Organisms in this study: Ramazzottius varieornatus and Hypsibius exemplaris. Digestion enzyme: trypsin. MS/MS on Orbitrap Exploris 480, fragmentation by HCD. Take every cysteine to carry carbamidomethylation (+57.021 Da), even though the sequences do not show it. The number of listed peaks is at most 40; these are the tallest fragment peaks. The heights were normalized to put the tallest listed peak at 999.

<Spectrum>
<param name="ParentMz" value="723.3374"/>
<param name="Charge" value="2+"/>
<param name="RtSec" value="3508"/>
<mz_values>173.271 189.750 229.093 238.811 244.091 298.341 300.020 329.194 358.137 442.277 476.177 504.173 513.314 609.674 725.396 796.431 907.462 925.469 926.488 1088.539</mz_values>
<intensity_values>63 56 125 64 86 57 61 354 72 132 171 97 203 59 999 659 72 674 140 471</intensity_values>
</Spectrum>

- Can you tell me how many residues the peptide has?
  It has 14 residues.

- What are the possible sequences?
  #1 GGNEYEAPDALPGR - 99%

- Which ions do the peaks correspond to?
  229.093 (b3); 244.091 (int(NE)); 329.194 (y3); 358.137 (b4); 442.277 (y4); 504.173 (b5-NH3); 513.314 (y5); 725.396 (y7); 796.431 (y8); 907.462 (y9-H2O); 925.469 (y9); 1088.539 (y10)

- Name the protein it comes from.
  T-complex protein 1 subunit eta (BV898_12780, A0A1W0WCJ6, Hypsibius exemplaris), residues 526 to 539.

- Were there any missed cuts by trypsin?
  No missed cleavages.

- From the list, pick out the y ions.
  y3, y4, y5, y7, y8, y9 and y10.